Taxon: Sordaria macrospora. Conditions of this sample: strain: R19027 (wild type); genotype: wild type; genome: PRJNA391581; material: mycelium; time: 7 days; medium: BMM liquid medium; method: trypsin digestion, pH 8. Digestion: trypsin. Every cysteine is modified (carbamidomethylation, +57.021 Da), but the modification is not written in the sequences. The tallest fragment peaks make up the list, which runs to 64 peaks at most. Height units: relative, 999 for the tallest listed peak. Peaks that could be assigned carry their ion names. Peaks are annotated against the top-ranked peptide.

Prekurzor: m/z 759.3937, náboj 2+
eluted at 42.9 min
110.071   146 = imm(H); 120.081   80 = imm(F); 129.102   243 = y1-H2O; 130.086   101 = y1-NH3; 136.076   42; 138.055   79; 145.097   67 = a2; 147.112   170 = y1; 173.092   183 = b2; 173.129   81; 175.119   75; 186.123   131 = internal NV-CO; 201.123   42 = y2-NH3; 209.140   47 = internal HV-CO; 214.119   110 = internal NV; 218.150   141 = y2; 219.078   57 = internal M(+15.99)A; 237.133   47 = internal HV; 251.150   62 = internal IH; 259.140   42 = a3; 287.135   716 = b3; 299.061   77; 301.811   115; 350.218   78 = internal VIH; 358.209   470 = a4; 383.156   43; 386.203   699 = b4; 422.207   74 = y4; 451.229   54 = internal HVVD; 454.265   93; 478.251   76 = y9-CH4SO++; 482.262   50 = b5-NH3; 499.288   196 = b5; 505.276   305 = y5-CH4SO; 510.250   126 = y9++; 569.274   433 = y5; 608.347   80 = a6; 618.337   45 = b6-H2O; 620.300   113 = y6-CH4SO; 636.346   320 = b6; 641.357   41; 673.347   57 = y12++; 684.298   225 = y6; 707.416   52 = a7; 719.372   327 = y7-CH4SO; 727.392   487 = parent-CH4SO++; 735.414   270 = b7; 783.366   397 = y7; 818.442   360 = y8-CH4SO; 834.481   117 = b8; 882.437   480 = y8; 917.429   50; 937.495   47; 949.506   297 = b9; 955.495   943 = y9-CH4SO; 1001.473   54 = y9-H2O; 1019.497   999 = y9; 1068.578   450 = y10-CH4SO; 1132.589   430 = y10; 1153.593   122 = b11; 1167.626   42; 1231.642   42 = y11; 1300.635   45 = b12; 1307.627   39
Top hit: TANVIHVVDFGM(+15.99)AK 99%
Calculated mass: 1516.7708 Da | Share of listed intensity explained: 93% | Bond coverage: 12 of 13 | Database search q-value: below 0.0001 | Source protein: non-specific serine/threonine protein kinase (SMACR_06180, A0A8S8ZRN2) | Taxon: Sordaria macrospora